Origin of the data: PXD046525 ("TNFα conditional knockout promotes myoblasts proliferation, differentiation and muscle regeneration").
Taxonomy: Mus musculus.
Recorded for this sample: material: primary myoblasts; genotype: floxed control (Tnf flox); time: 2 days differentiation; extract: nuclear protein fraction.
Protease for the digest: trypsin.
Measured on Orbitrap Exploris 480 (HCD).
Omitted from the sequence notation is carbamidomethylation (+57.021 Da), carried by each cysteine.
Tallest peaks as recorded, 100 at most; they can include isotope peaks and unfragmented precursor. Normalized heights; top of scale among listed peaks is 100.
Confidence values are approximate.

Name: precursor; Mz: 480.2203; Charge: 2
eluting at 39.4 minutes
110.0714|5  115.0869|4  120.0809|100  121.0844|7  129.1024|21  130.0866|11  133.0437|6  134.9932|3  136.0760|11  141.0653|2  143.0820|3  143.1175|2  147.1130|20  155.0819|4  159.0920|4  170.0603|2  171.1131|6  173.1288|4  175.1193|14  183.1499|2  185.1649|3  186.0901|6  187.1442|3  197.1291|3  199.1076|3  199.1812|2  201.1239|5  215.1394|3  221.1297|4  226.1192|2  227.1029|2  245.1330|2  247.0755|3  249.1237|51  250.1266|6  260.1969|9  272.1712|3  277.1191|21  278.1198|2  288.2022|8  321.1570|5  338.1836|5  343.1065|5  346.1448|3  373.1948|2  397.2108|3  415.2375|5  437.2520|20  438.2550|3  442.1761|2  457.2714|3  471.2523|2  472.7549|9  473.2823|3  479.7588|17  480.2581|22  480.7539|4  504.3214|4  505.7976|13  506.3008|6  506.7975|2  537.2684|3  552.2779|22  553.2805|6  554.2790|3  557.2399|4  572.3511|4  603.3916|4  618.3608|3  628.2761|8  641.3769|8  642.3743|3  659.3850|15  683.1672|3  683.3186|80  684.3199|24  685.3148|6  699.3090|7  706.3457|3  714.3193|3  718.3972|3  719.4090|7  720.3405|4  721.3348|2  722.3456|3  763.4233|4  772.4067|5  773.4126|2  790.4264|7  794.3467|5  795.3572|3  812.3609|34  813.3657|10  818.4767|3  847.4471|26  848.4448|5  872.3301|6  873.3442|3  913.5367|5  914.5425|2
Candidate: FEMDVYR
Confidence: 99%
Alternative assignments: none
Calculated monoisotopic mass: 958.4219 Da
Mass error: +4.4 ppm
Share of listed intensity explained: 51%
Protein: FAT atypical cadherin 1 (Fat1, A0A1L1SQU7)
Residues: 368-374
Species: Mus musculus
Precursor neutral mass: 958.426 Da
Residues the ladder does not order: none
Annotated peaks: imm(F) 120.0809; imm(F) M+1 121.0844; imm(Y) 136.0760; y1 175.1193; MD internal 247.0755; a2 249.1237; a2 M+1 250.1266; b2 277.1191; b2 M+1 278.1198; y2-NH3 321.1570; y2 338.1836; MDV internal 346.1448; y3 437.2520; y3 M+1 438.2550; y4 552.2779; y4 M+1 553.2805; y4 M+2 554.2790; y5 683.3186; y5 M+1 684.3199; y6-H2O 794.3467; y6-H2O M+1 795.3572; y6 812.3609; y6 M+1 813.3657